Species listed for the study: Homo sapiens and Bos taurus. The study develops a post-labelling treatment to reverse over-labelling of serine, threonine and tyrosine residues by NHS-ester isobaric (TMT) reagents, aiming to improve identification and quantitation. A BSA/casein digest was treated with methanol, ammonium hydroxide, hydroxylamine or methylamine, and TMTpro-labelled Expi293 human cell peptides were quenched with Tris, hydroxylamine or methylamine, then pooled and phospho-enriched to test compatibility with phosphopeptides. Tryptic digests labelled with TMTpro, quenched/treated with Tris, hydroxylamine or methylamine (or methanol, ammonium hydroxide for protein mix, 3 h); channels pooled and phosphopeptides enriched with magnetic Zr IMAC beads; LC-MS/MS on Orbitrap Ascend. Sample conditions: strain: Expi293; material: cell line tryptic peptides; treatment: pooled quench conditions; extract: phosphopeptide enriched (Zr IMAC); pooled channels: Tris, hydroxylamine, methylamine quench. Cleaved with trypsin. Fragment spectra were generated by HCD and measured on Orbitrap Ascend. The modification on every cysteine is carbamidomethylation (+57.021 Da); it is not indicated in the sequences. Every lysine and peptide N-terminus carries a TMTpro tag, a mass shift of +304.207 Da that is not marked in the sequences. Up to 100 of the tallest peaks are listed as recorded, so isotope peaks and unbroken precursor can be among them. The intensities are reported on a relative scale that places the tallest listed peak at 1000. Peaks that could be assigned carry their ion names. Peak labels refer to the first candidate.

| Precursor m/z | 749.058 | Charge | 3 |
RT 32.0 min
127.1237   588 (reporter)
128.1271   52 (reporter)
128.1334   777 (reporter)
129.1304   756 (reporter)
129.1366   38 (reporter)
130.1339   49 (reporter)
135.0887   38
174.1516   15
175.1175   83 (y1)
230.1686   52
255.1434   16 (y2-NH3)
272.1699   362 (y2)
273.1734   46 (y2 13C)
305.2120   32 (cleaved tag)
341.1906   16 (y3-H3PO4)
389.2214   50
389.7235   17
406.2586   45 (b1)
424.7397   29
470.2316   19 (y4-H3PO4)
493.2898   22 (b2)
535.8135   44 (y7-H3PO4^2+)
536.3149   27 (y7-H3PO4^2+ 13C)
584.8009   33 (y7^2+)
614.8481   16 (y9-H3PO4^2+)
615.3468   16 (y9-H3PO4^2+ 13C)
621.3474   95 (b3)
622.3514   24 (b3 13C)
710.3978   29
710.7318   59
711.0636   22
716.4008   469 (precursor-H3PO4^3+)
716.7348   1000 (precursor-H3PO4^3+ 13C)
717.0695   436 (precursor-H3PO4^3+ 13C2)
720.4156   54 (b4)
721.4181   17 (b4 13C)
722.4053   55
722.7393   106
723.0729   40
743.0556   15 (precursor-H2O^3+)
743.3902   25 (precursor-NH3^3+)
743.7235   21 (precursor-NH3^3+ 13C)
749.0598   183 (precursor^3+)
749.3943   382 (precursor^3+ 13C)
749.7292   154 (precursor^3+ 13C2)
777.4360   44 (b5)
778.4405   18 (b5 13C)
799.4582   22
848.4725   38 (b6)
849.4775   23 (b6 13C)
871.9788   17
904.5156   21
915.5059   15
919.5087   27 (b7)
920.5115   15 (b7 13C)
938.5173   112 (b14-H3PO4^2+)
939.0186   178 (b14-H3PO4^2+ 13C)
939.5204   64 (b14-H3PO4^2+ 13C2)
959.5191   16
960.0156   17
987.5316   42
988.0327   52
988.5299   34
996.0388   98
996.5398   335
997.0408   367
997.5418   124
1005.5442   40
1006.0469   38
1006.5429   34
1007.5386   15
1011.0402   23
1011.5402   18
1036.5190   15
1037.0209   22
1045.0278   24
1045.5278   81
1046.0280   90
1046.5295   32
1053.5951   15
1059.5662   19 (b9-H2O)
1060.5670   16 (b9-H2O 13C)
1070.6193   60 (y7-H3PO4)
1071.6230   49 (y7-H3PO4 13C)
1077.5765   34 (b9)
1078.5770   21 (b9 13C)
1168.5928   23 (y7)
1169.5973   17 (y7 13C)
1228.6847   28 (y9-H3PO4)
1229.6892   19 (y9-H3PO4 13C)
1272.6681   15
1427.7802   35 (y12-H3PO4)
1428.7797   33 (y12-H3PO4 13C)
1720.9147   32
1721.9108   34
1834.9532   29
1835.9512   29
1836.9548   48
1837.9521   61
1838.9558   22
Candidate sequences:
  TSQVGAASAPAKES[+79.9663]PR - firm, 99%
Formula: C80[13C]14H160N23[15N]4O33P
Bond coverage: 10 of 15
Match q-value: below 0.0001
Protein: Treacle protein (TCOF1, Q13428)
Species: Homo sapiens
Neutral mass: 2244.152 Da